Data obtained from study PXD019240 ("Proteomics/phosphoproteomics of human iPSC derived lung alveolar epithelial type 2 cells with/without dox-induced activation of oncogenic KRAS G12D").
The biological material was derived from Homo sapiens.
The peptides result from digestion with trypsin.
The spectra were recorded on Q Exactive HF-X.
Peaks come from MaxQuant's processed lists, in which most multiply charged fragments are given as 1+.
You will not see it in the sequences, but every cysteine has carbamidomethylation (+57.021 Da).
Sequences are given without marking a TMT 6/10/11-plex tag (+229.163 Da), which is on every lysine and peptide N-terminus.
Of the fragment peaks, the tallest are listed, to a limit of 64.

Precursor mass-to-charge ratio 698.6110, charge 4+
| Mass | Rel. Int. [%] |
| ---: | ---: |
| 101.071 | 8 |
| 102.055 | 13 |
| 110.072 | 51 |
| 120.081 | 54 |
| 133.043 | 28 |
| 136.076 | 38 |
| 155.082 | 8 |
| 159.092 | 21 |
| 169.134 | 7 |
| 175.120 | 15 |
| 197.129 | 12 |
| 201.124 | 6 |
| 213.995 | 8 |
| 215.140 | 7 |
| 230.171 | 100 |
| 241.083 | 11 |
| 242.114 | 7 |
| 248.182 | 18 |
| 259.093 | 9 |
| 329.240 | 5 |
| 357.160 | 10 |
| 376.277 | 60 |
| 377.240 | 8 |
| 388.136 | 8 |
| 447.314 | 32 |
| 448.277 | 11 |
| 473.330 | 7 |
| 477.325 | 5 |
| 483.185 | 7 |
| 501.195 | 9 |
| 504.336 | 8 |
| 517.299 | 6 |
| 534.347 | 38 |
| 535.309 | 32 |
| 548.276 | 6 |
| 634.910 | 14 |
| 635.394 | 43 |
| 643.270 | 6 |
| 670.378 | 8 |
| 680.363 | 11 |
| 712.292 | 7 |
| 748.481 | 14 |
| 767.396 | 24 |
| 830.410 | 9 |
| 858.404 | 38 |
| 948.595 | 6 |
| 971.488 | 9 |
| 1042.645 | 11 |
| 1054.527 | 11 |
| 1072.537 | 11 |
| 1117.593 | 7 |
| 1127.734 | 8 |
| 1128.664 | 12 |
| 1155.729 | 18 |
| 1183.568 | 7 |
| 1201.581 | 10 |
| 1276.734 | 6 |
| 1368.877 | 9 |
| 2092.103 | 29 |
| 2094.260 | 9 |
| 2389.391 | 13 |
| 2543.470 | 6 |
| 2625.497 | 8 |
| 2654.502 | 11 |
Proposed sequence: FASYCLTEPGSGSDAASLLTSAK
Confidence: 0.99
Modifications: only the fixed ones
Calculated monoisotopic mass: 2790.4152 Da
Share of listed intensity explained: 61%
Bond coverage: 13 of 22
Protein's organism: Homo sapiens
Observed mass: 2790.415 Da
Ion assignments: {"imm(E)": 102.06, "imm(F)": 120.08, "imm(C(cam))": 133.04, "imm(Y)": 136.08, "int. PG": 155.08, "int. LT-H2O": 197.13, "int. SL": 201.12, "int. LT": 215.14, "whole tag": 230.17, "int. PGS": 242.11, "y1": 376.28, "b1": 377.24, "y2": 447.31, "b2": 448.28, "int. PGSGSD": 501.20, "b3-H2O": 517.30, "y3": 534.35, "b3": 535.31, "y4": 635.39, "b4-H2O": 680.36, "y5": 748.48, "a5": 830.41, "b5": 858.40, "y7": 948.60, "b6": 971.49, "b7-H2O": 1054.53, "b7": 1072.54, "b8-H2O": 1183.57, "b8": 1201.58}